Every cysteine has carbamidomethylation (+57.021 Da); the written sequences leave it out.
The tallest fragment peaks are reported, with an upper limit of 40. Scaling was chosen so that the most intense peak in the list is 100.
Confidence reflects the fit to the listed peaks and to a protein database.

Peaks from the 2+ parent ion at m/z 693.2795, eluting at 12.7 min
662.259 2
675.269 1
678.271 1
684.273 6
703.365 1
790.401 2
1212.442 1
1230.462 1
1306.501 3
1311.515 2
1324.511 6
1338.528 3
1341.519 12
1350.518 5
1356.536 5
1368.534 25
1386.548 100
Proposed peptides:
1. GVQEESGLAETGR + an iron(III) ion in place of three protons (+52.911 Da) (site open) - 40%
Precursor neutral mass: 1384.544 Da
Fragment assignments: 703.365 -> y7, 790.401 -> y8, 1212.442 -> y11-NH3, 1311.515 -> y12-NH3, 684.273 -> p-H2O++

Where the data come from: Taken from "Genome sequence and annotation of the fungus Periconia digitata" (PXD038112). Sample species: Periconia digitata. Experimental condition: strain: Y3 (CNCM I-4278); material: mycelium. Proteins were cut into peptides with trypsin. Analysis was carried out on timsTOF Pro.